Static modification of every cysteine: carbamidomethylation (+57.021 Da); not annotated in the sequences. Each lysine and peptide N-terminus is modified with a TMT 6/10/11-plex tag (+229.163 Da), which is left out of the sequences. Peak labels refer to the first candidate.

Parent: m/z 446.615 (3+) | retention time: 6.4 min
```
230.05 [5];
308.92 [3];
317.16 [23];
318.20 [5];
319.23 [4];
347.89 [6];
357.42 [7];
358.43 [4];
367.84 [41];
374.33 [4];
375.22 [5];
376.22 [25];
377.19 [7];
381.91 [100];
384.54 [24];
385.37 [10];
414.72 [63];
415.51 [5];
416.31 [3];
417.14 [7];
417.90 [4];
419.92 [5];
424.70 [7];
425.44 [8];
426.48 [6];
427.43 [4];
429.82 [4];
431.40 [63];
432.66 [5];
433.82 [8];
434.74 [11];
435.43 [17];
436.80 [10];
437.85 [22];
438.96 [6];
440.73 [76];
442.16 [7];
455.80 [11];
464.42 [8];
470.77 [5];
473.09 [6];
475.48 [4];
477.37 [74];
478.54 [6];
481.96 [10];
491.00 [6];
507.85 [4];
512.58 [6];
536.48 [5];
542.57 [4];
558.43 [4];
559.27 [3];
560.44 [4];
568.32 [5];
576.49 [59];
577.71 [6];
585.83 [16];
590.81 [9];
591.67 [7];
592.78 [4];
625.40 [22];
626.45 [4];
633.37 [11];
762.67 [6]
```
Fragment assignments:
ion	m/z
y1 +K	376.22
y2 +T	477.37
y3 +V	576.49
b3 +QPL	568.32
b4 +G	625.40
b5++ +H	381.91
b6++ +V	431.40
b7++ or y7-H2O++	481.96
p-H2O+++	440.73
y1 isotope	377.19
y2 isotope	478.54
b4 isotope	626.45
Top hit: QPLGHVTK (high, 99%)
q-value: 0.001
Source protein: Nucleolar and spindle-associated protein 1 (NUSAP1, Q9BXS6)
Location: 80-87
Residues the ladder does not order: Q1-L3

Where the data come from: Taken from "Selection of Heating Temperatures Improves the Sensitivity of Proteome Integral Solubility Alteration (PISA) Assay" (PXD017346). The specimen is from Homo sapiens. Protease for the digest: trypsin. Acquired on Orbitrap Fusion with CID. Fragment m/z values are accurate only to about 0.5.